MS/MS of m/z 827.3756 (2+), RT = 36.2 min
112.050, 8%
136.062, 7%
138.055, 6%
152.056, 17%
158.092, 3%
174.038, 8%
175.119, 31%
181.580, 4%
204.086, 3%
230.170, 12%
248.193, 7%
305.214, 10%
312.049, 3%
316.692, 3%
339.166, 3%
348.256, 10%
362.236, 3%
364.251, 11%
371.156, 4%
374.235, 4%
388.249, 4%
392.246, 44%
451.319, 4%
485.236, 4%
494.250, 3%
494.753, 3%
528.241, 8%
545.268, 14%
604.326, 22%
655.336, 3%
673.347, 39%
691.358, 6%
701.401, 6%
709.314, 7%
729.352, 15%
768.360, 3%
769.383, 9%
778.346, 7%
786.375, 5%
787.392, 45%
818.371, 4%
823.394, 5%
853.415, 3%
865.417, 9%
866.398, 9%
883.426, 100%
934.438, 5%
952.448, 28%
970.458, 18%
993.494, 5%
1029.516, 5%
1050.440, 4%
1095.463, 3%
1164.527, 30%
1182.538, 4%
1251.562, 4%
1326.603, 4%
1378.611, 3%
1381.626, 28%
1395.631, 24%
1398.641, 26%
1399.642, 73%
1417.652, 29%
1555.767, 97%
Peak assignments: y1+ +R (175.119), y5+ (545.268), y7+ +PS (729.352), y8+ +G (786.375), y9+ +P (883.426), b1+ +(tmtpro)-S (392.246), b3+ +PD (604.326), y1-NH3+ (158.092), y5-NH3+ (528.241), y8-H2O+ (768.360), y9-H2O+ (865.417), y9-NH3+ (866.398), y10-H3PO4+ (952.448), y12-H3PO4+ (1164.527), b4-H3PO4+ (673.347), a1+ (364.251), p-H2O++ (818.371), int. PGPS (339.166), int. PSAD (371.156), tag ion (305.214)
What it could be:
1. (tmtpro)-SPDS(ph)PGPSPSADR: 0.99
PTMs: a TMTpro tag on the N-terminus and phosphorylation on S4; Formula: C59[13C]7H106N17[15N]2O28P; Theoretical neutral mass: 1652.7368 Da; Precursor error: -0.1 ppm; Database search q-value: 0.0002; Taxon: Mus musculus; Observed mass: 1652.737 Da; Residues the ladder does not order: P2-D3, P7-S8, P9-D12

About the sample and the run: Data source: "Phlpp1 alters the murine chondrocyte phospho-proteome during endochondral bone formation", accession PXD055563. Species of origin: Mus musculus. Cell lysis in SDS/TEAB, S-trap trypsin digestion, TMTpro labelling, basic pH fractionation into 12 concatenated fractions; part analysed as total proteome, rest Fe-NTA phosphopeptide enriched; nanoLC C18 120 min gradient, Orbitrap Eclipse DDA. Sample details: material: chondrocytes; extract: phosphopeptide enriched (Fe-NTA); fraction: 03. enzyme=trypsin.